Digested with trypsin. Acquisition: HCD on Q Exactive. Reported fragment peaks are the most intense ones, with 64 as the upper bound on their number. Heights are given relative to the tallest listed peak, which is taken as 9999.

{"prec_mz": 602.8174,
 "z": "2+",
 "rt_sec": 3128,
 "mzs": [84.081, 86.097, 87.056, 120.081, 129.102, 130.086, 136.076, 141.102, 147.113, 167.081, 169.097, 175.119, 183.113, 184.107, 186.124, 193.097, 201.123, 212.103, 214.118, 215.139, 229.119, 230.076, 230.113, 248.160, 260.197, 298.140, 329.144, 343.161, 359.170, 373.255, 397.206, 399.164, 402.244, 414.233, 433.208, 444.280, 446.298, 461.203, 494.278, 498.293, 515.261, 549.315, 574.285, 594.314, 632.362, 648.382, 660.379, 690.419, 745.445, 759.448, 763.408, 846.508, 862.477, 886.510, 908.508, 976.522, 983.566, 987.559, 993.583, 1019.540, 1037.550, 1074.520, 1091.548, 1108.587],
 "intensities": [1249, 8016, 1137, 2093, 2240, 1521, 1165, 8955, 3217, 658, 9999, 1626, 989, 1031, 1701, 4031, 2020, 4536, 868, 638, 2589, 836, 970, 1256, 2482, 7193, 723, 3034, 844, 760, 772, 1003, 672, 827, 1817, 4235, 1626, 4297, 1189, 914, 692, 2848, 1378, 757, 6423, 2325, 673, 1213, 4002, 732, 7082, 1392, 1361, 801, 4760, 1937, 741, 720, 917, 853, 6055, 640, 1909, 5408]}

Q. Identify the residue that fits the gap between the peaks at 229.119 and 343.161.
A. The two peaks differ by 114.042; this matches asparagine (N), residue mass 114.043.

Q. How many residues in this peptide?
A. A total of 10 residues.

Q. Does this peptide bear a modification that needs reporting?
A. The answer is yes: deamidation on N2.

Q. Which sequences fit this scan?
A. IN(deam)NVDVFNLR (confidence 0.99)

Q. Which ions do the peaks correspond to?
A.
ion	m/z
Imm-L/I	86.10
y6	763.41
b3	343.16
y4	549.32
b2	229.12
y5	648.38
Imm-F	120.08
a2	201.12
y8	976.52
y9	1091.55
y1	175.12
y7	862.48
Imm-N	87.06
internal N(deam)NV	329.14
y3	402.24
y9-NH3	1074.52

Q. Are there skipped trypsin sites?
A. None were missed.